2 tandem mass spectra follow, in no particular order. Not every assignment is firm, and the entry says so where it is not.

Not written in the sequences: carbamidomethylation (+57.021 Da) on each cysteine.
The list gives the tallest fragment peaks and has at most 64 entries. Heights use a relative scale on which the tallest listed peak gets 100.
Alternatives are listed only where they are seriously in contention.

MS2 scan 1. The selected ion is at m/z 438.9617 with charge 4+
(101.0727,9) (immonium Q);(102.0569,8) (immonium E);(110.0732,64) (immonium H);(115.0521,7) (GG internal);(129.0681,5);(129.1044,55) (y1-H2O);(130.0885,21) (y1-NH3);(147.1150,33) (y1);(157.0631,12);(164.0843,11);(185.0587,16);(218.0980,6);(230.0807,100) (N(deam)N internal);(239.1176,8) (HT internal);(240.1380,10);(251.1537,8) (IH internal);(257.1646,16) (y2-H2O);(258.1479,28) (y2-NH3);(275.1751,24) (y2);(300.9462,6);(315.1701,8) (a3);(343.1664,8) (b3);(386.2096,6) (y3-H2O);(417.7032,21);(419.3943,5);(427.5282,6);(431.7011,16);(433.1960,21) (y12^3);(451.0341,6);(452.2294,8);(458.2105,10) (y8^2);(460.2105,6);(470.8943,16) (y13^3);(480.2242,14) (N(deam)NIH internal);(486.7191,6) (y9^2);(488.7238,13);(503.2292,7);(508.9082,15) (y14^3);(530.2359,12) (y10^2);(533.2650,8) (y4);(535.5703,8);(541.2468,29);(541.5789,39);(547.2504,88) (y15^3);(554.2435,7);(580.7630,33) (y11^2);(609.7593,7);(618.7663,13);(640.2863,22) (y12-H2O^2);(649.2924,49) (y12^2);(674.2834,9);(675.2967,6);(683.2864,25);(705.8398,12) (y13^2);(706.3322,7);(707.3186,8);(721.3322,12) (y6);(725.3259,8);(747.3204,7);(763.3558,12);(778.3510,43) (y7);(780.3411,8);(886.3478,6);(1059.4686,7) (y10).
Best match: LN(deam)NIHTSGHGGMEEQK
Posterior probability: 50%
Competing matches: LNN(deam)IHTSGHGGMEEQK (confidence 50%)
These differ only in where the modification sits.
Measured neutral mass: 1751.818 Da

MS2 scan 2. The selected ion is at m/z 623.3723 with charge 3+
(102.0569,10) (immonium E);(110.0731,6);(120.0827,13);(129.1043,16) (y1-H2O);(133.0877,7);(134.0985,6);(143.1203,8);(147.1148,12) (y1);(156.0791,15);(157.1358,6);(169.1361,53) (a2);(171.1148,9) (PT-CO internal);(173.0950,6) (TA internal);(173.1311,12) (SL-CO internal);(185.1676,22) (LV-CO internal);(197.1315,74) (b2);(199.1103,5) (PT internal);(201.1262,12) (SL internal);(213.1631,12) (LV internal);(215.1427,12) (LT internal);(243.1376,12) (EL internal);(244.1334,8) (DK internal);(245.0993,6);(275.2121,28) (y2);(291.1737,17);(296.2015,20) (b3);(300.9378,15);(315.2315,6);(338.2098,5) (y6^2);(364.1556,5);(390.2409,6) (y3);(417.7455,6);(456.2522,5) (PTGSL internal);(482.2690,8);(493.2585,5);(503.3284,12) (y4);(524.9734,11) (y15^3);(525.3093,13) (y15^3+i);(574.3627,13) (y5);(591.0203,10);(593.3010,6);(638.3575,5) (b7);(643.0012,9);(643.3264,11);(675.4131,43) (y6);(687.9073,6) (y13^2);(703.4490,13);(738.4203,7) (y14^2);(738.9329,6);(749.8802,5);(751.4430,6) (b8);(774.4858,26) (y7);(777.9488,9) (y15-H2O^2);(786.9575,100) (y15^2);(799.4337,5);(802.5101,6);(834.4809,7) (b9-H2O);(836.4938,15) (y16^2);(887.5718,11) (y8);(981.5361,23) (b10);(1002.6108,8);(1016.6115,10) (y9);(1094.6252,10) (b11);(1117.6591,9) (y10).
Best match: VPVPTGSLTELVTALDKK
Posterior probability: 75%
Measured neutral mass: 1867.095 Da

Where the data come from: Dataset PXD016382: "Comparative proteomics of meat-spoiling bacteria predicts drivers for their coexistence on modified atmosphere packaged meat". The sample: material: bacterial cells; medium: meat simulation medium; time: exponential growth phase. Enzymatic digestion was performed using trypsin. Instrument used: Q Exactive HF-X. Fragmentation used: HCD.